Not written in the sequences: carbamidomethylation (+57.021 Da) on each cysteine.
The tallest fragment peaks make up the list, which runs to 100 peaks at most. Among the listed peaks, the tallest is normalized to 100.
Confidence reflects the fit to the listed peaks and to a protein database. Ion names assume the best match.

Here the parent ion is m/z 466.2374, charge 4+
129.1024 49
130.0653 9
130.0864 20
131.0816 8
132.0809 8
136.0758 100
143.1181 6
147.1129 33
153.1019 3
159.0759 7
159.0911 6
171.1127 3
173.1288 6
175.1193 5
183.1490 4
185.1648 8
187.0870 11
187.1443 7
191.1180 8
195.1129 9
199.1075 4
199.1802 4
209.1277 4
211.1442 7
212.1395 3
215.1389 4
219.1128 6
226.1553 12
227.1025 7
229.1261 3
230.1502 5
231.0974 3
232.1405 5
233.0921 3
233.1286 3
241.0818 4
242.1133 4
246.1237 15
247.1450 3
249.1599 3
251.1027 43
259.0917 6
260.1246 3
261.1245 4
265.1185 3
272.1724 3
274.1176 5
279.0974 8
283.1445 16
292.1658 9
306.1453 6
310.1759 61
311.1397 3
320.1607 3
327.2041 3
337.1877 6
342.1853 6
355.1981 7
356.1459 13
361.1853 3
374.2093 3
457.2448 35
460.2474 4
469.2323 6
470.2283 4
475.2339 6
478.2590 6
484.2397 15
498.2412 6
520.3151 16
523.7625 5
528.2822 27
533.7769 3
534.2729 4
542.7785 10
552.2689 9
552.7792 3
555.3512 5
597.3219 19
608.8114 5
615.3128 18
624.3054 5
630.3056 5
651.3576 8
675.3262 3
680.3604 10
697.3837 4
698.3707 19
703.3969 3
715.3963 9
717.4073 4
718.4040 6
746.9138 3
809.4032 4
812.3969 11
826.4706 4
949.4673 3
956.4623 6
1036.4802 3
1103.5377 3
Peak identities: 147.1129 y1 +K; 310.1759 y2 +Y; 457.2448 y3 +F; 229.1261 y3++; 528.2822 y4 +A; 615.3128 y5 +S; 226.1553 b2 +KP; 355.1981 b3 +E; 484.2397 b4 +E; 597.3219 b5 +I; 698.3707 b6 +T; 826.4706 b7 +K; 478.2590 b8++ +E; 542.7785 b9++ +E; 624.3054 b10++ +Y; 469.2323 b12+++ +SA; 129.1024 y1-H2O; 130.0864 y1-NH3; 292.1658 y2-H2O; 209.1277 b2-NH3; 337.1877 b3-H2O; 680.3604 b6-H2O; 533.7769 b9-H2O++; 327.2041 a3; 131.0816 internal SA-CO; 159.0759 internal SA; 187.1443 internal IT-CO; 191.1180 internal AF-CO; 199.1075 internal PE-CO; 212.1395 internal TK-H2O; 215.1389 internal IT; 219.1128 internal AF; 227.1025 internal PE; 230.1502 internal TK; 231.0974 internal EE-CO; 233.0921 internal YS-H2O; 241.0818 internal EE-H2O; 251.1027 internal YS; 259.0917 internal EE; 283.1445 internal FY-CO; 306.1453 internal SAF; 311.1397 internal FY; 356.1459 internal PEE; 136.0758 Imm-Y
Likeliest peptide: KPEEITKEEYSAFYK 99%
Modifications: none
Formula: C86H128N18O28
Theoretical neutral mass: 1860.9145 Da
Mass error: +3.2 ppm
Share of listed intensity explained: 68%
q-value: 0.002
Observed mass: 1860.920 Da

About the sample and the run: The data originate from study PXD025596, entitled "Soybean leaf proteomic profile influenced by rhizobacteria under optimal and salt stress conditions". Organism of origin: Glycine max. Sample conditions: material: leaf; setting: growth chamber, vermiculite; time: 28 days after planting. Protease for the digest: trypsin. The spectra were recorded on Q Exactive HF.